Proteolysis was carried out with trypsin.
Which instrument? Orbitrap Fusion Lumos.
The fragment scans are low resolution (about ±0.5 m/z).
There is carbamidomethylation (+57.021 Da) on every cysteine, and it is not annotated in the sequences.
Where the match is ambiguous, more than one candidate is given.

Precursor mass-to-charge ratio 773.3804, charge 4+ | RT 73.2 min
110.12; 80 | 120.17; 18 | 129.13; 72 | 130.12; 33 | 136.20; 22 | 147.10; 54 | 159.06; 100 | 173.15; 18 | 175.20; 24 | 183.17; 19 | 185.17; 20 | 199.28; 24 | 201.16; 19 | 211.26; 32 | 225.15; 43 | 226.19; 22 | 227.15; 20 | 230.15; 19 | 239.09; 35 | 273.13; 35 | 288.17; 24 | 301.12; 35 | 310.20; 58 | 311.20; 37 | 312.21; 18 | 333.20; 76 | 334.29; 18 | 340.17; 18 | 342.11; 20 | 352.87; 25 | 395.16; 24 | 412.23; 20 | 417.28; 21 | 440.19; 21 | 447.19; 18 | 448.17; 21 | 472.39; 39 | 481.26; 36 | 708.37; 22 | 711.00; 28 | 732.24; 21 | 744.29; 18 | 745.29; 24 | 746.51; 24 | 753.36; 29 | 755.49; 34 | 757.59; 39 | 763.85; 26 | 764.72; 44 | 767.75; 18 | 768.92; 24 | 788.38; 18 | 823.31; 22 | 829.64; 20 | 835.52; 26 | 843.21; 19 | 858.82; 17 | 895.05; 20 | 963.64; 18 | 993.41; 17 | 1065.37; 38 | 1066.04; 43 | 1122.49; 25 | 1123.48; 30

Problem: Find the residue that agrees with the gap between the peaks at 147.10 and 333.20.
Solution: Gap of 186.10 observed, consistent with residue mass 186.08 for tryptophan (W).

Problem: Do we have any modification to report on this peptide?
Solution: Reportable modification: yes; oxidation on M3.

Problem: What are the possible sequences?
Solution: HYM[Oxidation]FHTKPEDLTETERQEITAALWK, 0.99

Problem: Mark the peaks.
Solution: [(110.12, "Imm-H"), (120.17, "Imm-F"), (129.13, "y1-18"), (136.20, "Imm-Y"), (147.10, "y1"), (159.06, "Imm-W"), (273.13, "a2"), (301.12, "b2"), (333.20, "y2"), (417.28, "b6^2"), (448.17, "b3"), (481.26, "b7^2"), (708.37, "b11^2"), (711.00, "y18^3"), (732.24, "b5"), (763.85, "b18^3"), (768.92, "precursor-18^4"), (788.38, "y13^2"), (823.31, "b13^2"), (895.05, "y15^2"), (1066.04, "y18^2")]

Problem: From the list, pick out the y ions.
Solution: y1, y2, y13, y15 and y18.

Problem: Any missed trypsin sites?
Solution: The chain stayed uncut after R16, which makes 1.